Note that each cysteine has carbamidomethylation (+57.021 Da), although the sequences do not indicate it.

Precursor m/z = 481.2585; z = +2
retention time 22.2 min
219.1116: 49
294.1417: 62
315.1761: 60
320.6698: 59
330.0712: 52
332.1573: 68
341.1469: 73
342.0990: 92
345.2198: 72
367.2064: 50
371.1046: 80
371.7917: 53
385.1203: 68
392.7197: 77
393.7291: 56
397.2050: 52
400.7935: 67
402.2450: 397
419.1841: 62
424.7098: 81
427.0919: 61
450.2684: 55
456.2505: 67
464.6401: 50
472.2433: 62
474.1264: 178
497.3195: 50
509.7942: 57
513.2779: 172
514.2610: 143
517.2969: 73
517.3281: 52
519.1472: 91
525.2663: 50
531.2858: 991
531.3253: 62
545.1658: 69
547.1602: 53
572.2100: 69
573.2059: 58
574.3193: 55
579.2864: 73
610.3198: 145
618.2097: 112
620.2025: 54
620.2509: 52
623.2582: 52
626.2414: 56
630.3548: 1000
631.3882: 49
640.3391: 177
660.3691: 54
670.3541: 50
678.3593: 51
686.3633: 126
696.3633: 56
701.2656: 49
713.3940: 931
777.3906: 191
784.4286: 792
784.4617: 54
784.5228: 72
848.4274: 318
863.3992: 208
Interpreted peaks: 345.2198 y3 +GLR, 402.2450 y4 +G, 531.2858 y5 +E, 630.3548 y6 +V, 777.3906 y7 +M[+15.9949], 848.4274 y8 +A, 513.2779 y5-H2O, 514.2610 y5-NH3, 713.3940 y7-CH4SO, 784.4286 y8-CH4SO, 610.3198 b7-CH4SO
Ranked matches:
1. IAM[+15.9949]VEGGLR: confident
PTMs: oxidation on M3
Theoretical neutral mass: 960.5063 Da
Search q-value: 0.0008
Stretches of unproven order: G7-R9

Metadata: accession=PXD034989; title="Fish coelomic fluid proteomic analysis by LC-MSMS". The digestion used trypsin. Instrument = timsTOF Pro.